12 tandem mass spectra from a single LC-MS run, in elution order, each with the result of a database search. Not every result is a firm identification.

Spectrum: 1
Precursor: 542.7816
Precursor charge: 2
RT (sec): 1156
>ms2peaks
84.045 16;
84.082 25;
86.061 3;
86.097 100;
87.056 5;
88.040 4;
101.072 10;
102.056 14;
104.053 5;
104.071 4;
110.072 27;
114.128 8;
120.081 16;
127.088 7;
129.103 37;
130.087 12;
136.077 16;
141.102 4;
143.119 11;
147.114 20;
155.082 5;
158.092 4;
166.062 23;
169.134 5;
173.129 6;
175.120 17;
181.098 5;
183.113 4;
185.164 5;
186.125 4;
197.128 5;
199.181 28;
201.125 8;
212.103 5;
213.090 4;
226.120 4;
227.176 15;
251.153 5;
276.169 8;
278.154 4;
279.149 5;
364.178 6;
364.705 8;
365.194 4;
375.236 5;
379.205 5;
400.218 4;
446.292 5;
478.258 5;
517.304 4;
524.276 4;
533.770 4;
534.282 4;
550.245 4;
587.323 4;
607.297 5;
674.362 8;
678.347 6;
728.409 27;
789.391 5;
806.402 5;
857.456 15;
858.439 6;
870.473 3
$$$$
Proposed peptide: not identified

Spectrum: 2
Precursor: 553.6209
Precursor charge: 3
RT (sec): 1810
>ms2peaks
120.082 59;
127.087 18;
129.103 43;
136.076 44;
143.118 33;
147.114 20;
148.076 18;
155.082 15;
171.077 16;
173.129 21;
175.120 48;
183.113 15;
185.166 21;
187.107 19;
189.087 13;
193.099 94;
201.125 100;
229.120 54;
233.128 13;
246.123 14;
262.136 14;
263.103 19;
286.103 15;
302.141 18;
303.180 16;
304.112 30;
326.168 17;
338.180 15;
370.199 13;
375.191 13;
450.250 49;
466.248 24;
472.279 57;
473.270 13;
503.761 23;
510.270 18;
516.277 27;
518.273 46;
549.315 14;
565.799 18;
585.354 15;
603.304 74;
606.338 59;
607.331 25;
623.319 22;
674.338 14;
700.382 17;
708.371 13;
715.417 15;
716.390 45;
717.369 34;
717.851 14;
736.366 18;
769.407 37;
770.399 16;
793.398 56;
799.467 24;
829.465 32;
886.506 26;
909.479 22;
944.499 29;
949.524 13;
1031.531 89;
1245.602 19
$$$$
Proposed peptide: K[Methyl]FYGPEGPYGVFAGR (65%); KFYGPE[Methyl]GPYGVFAGR (10%)
The site of the modification is ambiguous.
Peaks accounted for for the first candidate: F immonium 120.082; Y immonium 136.076; y(1) 175.120; y(3) 303.180; y(4) 450.250; b(4) 510.270; y(5) 549.315; y(6) 606.338; b(5) 607.331; a(6) 708.371; b(6) 736.366; y(7) 769.407; b(7) 793.398

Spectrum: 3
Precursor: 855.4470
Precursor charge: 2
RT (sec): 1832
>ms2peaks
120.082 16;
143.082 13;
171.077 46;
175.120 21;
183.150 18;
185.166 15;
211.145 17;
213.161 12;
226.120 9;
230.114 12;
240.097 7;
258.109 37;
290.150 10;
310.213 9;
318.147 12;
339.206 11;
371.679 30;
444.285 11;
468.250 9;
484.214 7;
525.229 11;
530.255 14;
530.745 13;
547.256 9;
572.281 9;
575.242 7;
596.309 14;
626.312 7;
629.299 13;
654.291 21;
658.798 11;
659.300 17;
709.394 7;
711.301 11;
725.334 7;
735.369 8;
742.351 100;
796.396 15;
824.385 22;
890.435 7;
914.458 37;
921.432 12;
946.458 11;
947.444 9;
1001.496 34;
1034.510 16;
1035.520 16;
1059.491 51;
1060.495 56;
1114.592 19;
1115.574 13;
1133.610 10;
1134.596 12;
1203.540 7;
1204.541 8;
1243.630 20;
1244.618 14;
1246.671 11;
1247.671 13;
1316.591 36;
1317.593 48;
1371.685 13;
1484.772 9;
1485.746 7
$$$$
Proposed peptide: [Carbamidomethyl]-APLQELSPAEEEALR (70%)
Peaks accounted for: y(1) 175.120; b(2) 226.120; b(3) 339.206; b(5) 596.309; b(6) 709.394; y(8) 914.458; y(9) 1001.496; y(10) 1114.592; y(11) 1243.630; y(12) 1371.685; y(13) 1484.772

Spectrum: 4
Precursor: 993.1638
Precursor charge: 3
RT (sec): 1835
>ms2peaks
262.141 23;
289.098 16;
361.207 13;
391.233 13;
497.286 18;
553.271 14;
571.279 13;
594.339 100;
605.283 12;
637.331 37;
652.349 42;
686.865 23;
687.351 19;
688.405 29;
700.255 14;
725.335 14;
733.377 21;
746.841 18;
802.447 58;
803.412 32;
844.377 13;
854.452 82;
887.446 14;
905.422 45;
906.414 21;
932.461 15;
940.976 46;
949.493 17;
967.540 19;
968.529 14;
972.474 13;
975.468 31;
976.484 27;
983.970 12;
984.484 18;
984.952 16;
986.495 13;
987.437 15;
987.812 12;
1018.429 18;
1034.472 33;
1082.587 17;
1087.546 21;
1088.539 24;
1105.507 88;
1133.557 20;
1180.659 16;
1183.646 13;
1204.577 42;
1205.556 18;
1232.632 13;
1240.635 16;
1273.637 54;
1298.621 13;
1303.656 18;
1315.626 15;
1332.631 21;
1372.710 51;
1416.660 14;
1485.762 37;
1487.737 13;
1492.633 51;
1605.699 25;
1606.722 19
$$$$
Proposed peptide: K[Methyl]TFPTVNPSTGEVIC[Carbamidomethyl]QVAEGDKEDVDK (85%)
Peaks accounted for: y(2) 262.141; int(C[Carbamidomethyl]Q) 289.098; y(3) 361.207; b(3) 391.233; y(5) 605.283; b(12)++ 637.331; b(13)++ 686.865; b(6) 688.405; y(6) 733.377; y(13)++ 746.841; b(7) 802.447; b(16)++ 887.446; y(8) 905.422; b(9)-H2O 968.529; y(9) 1034.472; y(10) 1105.507; y(11) 1204.577; b(12) 1273.637; y(12)-NH3 1315.626; y(12) 1332.631; b(13) 1372.710; y(13) 1492.633

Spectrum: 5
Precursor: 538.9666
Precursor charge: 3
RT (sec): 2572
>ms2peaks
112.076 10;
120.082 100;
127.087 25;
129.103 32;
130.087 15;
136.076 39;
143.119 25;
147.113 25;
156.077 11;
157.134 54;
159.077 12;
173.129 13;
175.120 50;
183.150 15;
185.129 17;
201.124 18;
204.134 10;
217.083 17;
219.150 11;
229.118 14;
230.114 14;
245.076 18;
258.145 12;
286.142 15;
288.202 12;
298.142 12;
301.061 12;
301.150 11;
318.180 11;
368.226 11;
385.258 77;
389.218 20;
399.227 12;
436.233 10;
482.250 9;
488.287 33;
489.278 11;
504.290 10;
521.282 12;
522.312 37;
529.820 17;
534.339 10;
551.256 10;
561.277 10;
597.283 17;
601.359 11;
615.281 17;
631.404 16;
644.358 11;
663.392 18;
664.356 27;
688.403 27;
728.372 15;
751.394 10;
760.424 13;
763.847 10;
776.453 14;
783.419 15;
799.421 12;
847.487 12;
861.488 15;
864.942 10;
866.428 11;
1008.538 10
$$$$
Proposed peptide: K[Formyl]ELSEIAQSIVANGK (80%); [Formyl]-KELSEIAQSIVANGK (5%)
The site of the modification is ambiguous.
Peaks accounted for for the first candidate: a(1) 129.103; y(1)-NH3 130.087; y(1) 147.113; y(2) 204.134; a(2) 258.145; b(2) 286.142; y(3)-NH3 301.150; y(3) 318.180; y(4) 389.218; b(3) 399.227; y(5) 488.287; b(5)-H2O 597.283; y(6) 601.359; y(7) 688.403; b(6) 728.372; b(7) 799.421

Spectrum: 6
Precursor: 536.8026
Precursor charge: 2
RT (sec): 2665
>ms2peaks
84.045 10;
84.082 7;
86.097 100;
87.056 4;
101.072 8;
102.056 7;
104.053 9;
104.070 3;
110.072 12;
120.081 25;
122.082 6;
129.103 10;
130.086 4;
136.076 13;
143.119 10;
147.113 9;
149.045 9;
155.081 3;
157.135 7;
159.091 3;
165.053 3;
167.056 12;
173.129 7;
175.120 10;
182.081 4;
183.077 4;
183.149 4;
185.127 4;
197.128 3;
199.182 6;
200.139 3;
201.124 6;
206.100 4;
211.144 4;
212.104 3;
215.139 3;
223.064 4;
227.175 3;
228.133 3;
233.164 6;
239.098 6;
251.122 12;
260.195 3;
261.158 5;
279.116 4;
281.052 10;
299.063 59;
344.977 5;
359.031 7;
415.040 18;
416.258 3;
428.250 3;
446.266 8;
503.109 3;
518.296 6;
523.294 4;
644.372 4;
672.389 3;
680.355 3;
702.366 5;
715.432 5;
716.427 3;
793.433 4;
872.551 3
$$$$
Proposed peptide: unassigned

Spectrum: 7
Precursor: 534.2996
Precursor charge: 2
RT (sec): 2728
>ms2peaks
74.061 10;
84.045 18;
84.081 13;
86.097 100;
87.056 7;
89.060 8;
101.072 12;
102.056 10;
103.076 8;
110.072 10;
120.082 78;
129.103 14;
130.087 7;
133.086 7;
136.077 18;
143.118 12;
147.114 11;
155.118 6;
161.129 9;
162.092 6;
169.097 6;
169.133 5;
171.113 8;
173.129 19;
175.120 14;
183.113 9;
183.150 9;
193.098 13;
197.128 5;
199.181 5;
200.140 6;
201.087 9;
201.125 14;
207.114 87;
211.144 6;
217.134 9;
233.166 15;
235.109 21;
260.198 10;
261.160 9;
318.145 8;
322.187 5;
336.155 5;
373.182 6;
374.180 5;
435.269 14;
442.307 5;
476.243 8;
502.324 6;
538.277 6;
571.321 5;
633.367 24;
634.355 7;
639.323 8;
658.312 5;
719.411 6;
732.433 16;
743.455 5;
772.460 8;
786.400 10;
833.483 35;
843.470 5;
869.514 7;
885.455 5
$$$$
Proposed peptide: SFTVME[Methyl]LVK (55%); SFTVMELVK[Methyl] (15%)
The site of the modification is ambiguous.
Peaks accounted for for the first candidate: T immonium 74.061; K-NH3 immonium 84.081; L/I immonium 86.097; F immonium 120.082; y(1)-H2O 129.103; y(1)-NH3 130.087; y(1) 147.114; int(TV-CO) 173.129; int(TV-H2O) 183.113; int(TV) 201.125; a(2) 207.114; b(2) 235.109; b(3)-H2O 318.145; b(3) 336.155; y(4) 502.324; y(5) 633.367; y(6) 732.433; y(7) 833.483

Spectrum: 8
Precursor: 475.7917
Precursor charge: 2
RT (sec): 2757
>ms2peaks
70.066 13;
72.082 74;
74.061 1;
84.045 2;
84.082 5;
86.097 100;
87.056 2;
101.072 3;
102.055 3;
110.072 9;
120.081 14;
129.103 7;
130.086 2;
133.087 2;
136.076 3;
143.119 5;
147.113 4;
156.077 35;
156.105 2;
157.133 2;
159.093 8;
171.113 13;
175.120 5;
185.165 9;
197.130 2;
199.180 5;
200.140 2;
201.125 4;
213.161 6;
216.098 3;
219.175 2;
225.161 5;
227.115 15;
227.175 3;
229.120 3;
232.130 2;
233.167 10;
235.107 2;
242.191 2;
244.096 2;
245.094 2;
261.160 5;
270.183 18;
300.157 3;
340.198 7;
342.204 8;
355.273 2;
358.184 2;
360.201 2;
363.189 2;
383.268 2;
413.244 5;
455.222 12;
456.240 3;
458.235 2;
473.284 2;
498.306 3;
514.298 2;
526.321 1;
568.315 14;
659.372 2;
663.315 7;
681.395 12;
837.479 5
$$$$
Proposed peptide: LGVLIDLAH (99%)
Peaks accounted for: V immonium 72.082; L/I immonium 86.097; H immonium 110.072; a(2) 143.119; y(1) 156.077; b(2) 171.113; int(VL-CO) 185.165; int(LI-CO) 199.180; int(ID-CO) 201.125; int(VL) 213.161; y(2) 227.115; int(LI) 227.175; int(ID) 229.120; b(3) 270.183; int(DLA) 300.157; y(3) 340.198; int(LID) 342.204; a(4) 355.273; b(4) 383.268; int(IDLA) 413.244; y(4) 455.222; y(5) 568.315; y(6) 681.395; y(8) 837.479

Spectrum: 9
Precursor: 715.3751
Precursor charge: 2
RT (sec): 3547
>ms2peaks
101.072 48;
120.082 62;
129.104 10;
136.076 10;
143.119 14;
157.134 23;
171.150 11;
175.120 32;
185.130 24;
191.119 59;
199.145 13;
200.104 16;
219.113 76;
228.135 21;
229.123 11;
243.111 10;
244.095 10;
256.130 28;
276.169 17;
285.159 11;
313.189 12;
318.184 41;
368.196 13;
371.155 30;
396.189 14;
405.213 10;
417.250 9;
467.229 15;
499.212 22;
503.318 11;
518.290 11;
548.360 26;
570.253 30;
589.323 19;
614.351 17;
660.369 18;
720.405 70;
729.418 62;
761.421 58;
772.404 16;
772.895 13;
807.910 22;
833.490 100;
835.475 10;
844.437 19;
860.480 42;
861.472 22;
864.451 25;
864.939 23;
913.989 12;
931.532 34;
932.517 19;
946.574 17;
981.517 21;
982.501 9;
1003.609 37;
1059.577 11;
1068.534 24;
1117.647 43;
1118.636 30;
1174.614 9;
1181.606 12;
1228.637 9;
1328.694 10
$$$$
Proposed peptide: [Formyl]-NIDQAVTAALETR (90%)
Peaks accounted for: Q immonium 101.072; y(1) 175.120; a(2) 228.135; b(2) 256.130; y(2) 276.169; b(3) 371.155; y(3) 405.213; b(4) 499.212; y(4) 518.290; b(5) 570.253; y(5) 589.323; y(6) 660.369; y(7) 761.421; y(8) 860.480; y(9) 931.532; y(10) 1059.577; y(11) 1174.614

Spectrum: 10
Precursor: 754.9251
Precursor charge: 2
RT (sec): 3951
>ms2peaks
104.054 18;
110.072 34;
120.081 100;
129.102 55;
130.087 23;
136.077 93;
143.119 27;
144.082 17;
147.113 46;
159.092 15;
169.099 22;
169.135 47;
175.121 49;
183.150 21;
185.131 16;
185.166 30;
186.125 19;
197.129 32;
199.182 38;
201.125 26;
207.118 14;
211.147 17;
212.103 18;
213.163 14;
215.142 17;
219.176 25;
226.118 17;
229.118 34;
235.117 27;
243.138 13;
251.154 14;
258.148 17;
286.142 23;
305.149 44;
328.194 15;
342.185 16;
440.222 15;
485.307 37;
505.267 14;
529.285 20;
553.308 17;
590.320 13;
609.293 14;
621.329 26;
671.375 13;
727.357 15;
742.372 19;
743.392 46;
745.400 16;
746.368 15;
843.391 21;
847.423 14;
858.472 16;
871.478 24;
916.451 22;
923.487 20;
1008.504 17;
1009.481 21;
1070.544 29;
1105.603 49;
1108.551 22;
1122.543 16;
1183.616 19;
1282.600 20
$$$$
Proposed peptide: [Formyl]-LYVPHSLWPQIK (35%)
Peaks accounted for: H immonium 110.072; y(1)-H2O 129.102; y(1)-NH3 130.087; Y immonium 136.077; y(1) 147.113; W immonium 159.092; b(2) 305.149; y(4) 485.307; y(9)++ 553.308; y(5) 671.375; y(9) 1105.603

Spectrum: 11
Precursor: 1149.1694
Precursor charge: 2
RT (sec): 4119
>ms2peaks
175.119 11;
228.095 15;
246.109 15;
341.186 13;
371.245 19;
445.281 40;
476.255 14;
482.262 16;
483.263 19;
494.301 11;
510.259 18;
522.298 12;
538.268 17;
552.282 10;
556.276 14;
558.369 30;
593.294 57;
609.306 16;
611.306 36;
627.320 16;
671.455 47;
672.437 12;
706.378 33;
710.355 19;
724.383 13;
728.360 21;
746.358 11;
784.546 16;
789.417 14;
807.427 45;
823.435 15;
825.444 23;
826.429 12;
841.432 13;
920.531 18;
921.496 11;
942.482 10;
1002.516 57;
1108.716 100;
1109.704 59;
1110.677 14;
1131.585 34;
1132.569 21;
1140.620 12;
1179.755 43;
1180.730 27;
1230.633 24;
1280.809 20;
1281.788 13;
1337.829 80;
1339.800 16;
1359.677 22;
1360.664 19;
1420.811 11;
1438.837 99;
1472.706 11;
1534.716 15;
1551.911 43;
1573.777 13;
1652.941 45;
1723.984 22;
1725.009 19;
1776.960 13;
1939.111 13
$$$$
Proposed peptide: SASIGGTATLTGTAPNLILLGQLK (90%)
Peaks accounted for: b(3)-H2O 228.095; b(3) 246.109; b(4)-H2O 341.186; y(4) 445.281; b(7)-H2O 556.276; y(5) 558.369; b(8)-H2O 627.320; y(6) 671.455; b(9)-H2O 728.360; b(9) 746.358; y(7) 784.546; b(10)-H2O 841.432; b(11)-H2O 942.482; y(10) 1108.716; y(11) 1179.755; y(12) 1280.809; y(13) 1337.829; y(14) 1438.837; y(20) 1939.111

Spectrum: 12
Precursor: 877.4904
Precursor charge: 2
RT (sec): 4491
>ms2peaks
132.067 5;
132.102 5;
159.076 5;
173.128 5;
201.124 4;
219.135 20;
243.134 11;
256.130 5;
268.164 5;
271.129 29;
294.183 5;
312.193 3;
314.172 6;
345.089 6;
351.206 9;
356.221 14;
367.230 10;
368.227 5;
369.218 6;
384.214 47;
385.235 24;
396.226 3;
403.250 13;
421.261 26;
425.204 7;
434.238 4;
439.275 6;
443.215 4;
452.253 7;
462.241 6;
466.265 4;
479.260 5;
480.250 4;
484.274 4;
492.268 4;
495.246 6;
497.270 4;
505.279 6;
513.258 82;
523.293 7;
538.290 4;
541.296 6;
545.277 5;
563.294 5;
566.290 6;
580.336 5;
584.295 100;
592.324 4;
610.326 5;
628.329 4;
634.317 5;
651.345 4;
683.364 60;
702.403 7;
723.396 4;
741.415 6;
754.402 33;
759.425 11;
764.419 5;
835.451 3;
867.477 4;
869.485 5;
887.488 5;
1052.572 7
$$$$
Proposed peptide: [Formyl]-IEIEAVAIQGPLTTASL (90%)
Peaks accounted for: y(1) 132.102; int(AS) 159.076; y(2)-H2O 201.124; y(2) 219.135; a(2) 243.134; b(2) 271.129; int(PLT-H2O) 294.183; int(PLT) 312.193; int(IEA) 314.172; a(3) 356.221; b(3) 384.214; int(IQGP) 396.226; int(EIEA) 443.215; y(5) 492.268; b(4)-H2O 495.246; b(4) 513.258; b(5)-H2O 566.290; b(5) 584.295; b(6) 683.364; y(7) 702.403; y(8)-H2O 741.415; b(7) 754.402; y(8) 759.425; b(8) 867.477; y(9)-H2O 869.485; y(9) 887.488; b(10) 1052.572

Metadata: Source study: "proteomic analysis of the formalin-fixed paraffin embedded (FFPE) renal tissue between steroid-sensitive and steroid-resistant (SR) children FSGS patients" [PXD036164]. The analysed material came from Homo sapiens. Conditions of this sample: material: kidney biopsy, formalin-fixed paraffin-embedded; clinical group: focal segmental glomerulosclerosis (children). The peptides come from proteins digested with trypsin. Spectra from Q Exactive HF, fragmentation method HCD.